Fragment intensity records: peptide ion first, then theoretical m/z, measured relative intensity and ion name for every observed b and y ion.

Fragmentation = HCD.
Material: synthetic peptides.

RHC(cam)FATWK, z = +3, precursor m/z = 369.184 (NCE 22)
147.113	30	y1
147.587	47	b2(2+)
217.624	2	y3(2+)
227.603	58	b3(2+)
253.142	2	y4(2+)
294.167	68	b2
301.137	53	b4(2+)
326.676	5	y5(2+)
333.192	30	y2
336.655	32	b5(2+)
387.179	18	b6(2+)
406.692	47	y6(2+)
434.240	52	y3
454.198	55	b3
475.221	1	y7(2+)
480.219	9	b7(2+)
505.277	100	y4
601.266	12	b4
652.345	44	y5
672.303	16	b5
773.351	34	b6
812.376	22	y6

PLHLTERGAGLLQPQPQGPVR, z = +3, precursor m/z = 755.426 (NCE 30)
175.119	5	y1
211.144	5	b2
327.190	4	y6(2+)
348.203	16	b3
371.240	3	y3
428.262	7	y4
439.746	20	y8(2+)
461.287	5	b4
488.272	2	b9(2+)
516.783	13	b10(2+)
556.320	2	y5
573.325	21	b11(2+)
629.867	17	b12(2+)
645.370	2	y12(2+)
653.373	54	y6
693.896	35	b13(2+)
781.432	5	y7
806.452	2	b15(2+)
851.971	3	y16(2+)
878.484	100	y8
902.495	19	y17(2+)
959.037	25	y18(2+)
1006.543	11	y9
1027.566	19	y19(2+)
1032.558	4	b10
1119.627	3	y10
1145.643	5	b11
1258.727	12	b12
1386.785	13	b13

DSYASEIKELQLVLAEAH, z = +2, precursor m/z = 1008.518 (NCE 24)
156.077	100	y1
227.114	62	y2
356.156	27	y3
366.130	10	b3
427.194	33	y4
437.167	21	b4
540.278	56	y5
632.806	9	b11(2+)
639.346	27	y6
653.241	19	b6
682.401	9	y12(2+)
689.348	18	b12(2+)
738.883	27	b13(2+)
752.430	20	y7
766.325	19	b7
790.438	20	y14(2+)
795.425	22	b14(2+)
825.957	17	y15(2+)
830.943	11	b15(2+)
880.489	19	y8
894.420	7	b8
895.465	10	b16(2+)
907.488	11	y16(2+)
930.983	9	b17(2+)
951.004	37	y17(2+)
993.573	15	y9
1023.463	20	b9
1122.615	27	y10
1136.547	9	b10
1250.710	24	y11
1264.606	8	b11
1363.794	9	y12
1377.690	12	b12
1476.758	13	b13